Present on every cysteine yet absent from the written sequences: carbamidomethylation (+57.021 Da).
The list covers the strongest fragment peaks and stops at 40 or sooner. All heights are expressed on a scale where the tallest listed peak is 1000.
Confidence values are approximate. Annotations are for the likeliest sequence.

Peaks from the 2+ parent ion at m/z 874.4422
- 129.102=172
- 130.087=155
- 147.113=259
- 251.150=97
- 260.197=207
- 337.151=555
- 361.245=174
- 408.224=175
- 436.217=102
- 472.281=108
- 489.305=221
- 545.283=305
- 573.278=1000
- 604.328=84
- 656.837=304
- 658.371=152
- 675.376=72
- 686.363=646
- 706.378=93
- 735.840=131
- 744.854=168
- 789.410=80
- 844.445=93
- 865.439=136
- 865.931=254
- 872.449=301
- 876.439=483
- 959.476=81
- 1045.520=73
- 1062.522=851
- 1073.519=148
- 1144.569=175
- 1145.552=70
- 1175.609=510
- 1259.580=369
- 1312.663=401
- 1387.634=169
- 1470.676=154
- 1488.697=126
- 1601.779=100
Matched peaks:
- y1, 147.11
- y2, 260.20
- y3, 361.25
- y4, 489.31
- y5, 604.33
- y6, 675.38
- y7, 789.41
- y8, 876.44
- y9, 1062.52
- y10, 1175.61
- y11, 1312.66
- y11++, 656.84
- y12++, 706.38
- b3, 337.15
- b4, 436.22
- b5, 573.28
- b6, 686.36
- b7, 872.45
- b8, 959.48
- b9, 1073.52
- b10, 1144.57
- b11, 1259.58
- b12, 1387.63
- b13, 1488.70
- b13++, 744.85
- b14, 1601.78
- y1-H2O, 129.10
- y1-NH3, 130.09
- y4-NH3, 472.28
- b13-H2O, 1470.68
- b13-H2O++, 735.84
- a4, 408.22
- a5, 545.28
- a6, 658.37
- a7, 844.45
- a9, 1045.52
- prec-H2O++, 865.44
- prec-NH3++, 865.93
- int HL, 251.15
Sequence: [-17.0265]-QPQVHLWSNADQTLK
Estimated confidence: almost certain
Elemental formula: C78H118N22O24
Calculated mass: 1746.8689 Da
Precursor error: +0.5 ppm
Intensity explained: 99%
Bond coverage: 12 of 14
Protein match: probable leucine aminopeptidase 2 (lap2, Q2ULM2)
Position in protein: 82-96
Order taken from the database: Q1-Q3

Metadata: Species listed for the study: Lathyrus oleraceus and Aspergillus oryzae RIB40. Experimental condition: material: aqueous extract of colonized pea; time: 7 days; medium: whole yellow pea (solid-state fermentation). For digestion, trypsin was used. These spectra were measured on Orbitrap Exploris 480.